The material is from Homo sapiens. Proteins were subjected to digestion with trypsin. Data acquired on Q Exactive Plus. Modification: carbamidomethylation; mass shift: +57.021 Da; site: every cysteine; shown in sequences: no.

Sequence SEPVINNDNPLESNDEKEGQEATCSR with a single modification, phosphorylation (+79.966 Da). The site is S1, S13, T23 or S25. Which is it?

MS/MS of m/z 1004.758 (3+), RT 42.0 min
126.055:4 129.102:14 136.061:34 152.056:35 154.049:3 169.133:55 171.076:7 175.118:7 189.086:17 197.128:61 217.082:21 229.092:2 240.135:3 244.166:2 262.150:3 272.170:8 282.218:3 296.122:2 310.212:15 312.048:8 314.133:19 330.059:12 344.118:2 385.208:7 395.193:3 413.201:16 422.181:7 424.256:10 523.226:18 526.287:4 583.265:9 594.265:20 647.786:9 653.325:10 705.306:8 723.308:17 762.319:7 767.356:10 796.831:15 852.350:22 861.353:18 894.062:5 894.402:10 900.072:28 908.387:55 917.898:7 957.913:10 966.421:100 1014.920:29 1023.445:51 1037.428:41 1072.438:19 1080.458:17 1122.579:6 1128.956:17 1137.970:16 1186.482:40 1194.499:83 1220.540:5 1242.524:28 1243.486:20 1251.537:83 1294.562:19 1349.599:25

The ion evidence from y(5) at 594.265, y(8) at 908.387 and y(9) at 1037.428 matches a modified S13 and not a modification on T23. Take b(2) at 217.082, b(3) at 314.133 and b(4) at 413.201: this evidence fits S13 and not S1. Putting the modification on S13 matches y(5) at 594.265, y(8) at 908.387 and y(9) at 1037.428; putting it on S25 does not. Site assignment: S13 (SEPVINNDNPLES[Phospho]NDEKEGQEATCSR).

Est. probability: 99%
Fragment assignments:
- 169.133: internal-PV-CO
- 175.118: y(1)
- 189.086: a(2)
- 197.128: internal-PV
- 217.082: b(2)
- 229.092: internal-NN
- 262.150: y(2)
- 296.122: b(3)-H2O
- 310.212: internal-PVI
- 314.133: b(3)
- 344.118: internal-NND
- 385.208: a(4)
- 395.193: b(4)-H2O
- 413.201: b(4)
- 422.181: y(3)
- 424.256: internal-PVIN
- 523.226: y(4)
- 526.287: b(5)
- 583.265: y(10)^2+
- 594.265: y(5)
- 647.786: y(11)^2+
- 653.325: internal-PVINND
- 705.306: y(12)^2+
- 723.308: y(6)
- 762.319: y(13)^2+
- 796.831: y(14)-H3PO4^2+
- 861.353: y(15)-H3PO4^2+
- 908.387: y(8)
- 917.898: y(16)-H3PO4^2+
- 966.421: b(9)-NH3
- 1023.445: y(18)-H3PO4^2+
- 1037.428: y(9)
- 1072.438: y(18)^2+
- 1137.970: y(20)-H3PO4^2+
- 1251.537: y(22)-H3PO4^2+
- 1294.562: y(11)
- 1349.599: y(24)-H3PO4^2+